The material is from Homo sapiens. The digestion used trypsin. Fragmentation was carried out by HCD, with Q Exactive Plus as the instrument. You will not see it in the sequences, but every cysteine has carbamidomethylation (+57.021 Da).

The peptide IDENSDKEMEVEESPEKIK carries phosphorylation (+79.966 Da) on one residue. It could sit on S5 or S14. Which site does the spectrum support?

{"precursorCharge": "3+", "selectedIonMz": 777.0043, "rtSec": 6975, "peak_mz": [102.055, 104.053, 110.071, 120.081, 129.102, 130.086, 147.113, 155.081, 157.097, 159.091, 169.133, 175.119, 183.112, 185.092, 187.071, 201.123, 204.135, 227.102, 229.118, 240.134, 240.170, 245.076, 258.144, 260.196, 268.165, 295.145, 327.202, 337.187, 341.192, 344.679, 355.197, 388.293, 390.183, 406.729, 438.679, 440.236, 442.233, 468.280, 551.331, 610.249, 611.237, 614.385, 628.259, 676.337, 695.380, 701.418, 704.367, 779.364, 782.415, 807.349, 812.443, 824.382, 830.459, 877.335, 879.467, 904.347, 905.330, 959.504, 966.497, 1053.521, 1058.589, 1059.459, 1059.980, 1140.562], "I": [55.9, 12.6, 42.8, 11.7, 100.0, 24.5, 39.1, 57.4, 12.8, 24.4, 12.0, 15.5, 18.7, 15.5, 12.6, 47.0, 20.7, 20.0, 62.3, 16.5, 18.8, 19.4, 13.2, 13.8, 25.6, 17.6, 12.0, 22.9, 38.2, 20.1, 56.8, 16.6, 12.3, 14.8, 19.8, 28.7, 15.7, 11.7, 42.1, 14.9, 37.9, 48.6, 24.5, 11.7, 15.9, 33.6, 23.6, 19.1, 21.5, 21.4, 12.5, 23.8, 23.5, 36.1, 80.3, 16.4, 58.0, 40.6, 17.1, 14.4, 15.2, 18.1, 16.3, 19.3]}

y6 at 701.418, y7 at 830.459 and y8 at 959.504 can be matched with the modification on S5, but not with it on S14. The residue carrying it is S5: IDENS[Phospho]DKEMEVEESPEKIK.

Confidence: very likely
Peak identities: 102.055 [immonium E], 104.053 [immonium M], 129.102 [y1-18], 130.086 [y1-17], 147.113 [y1], 201.123 [a2], 229.118 [b2], 260.196 [y2], 337.187 [internal PEK-18], 355.197 [internal PEK], 388.293 [y3], 406.729 [y7-18(2+)], 468.280 [internal PEKI], 614.385 [y5], 701.418 [y6], 812.443 [y7-18], 830.459 [y7], 959.504 [y8]